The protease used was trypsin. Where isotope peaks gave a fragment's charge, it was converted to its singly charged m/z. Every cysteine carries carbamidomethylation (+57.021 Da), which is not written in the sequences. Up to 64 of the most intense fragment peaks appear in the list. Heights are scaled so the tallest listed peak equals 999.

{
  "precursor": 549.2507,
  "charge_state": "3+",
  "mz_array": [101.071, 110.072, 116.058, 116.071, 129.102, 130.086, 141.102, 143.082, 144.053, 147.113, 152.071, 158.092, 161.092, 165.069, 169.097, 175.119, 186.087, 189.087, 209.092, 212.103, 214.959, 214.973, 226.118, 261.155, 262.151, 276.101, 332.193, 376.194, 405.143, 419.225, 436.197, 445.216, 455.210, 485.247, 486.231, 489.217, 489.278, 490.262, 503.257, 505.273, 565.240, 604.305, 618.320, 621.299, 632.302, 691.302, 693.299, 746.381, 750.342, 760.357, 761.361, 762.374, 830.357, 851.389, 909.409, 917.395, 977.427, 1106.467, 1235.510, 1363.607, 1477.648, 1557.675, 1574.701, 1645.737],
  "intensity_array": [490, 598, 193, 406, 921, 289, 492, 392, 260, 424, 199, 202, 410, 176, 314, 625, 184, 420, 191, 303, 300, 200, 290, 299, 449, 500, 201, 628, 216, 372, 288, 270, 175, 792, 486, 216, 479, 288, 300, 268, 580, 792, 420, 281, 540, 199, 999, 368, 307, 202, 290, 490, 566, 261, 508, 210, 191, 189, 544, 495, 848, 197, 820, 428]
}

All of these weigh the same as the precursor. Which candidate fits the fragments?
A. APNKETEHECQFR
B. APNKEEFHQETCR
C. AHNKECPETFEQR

Answer: B
The b and y ion matches total 7 for A, 13 for B and 2 for C.

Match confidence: 0.99
Peaks accounted for: imm(Q) (101.071), imm(H) (110.072), a2 (141.102), y1-NH3 (158.092), b2 (169.097), y1 (175.119), y3 (436.197), y10³⁺ (455.210), y7²⁺ (489.217), y4 (565.240), y5 (693.299), y6 (830.357), y7 (977.427), y8 (1106.467), y9 (1235.510), y10 (1363.607), y11 (1477.648), y12-NH3 (1557.675), y12 (1574.701), p (1645.737)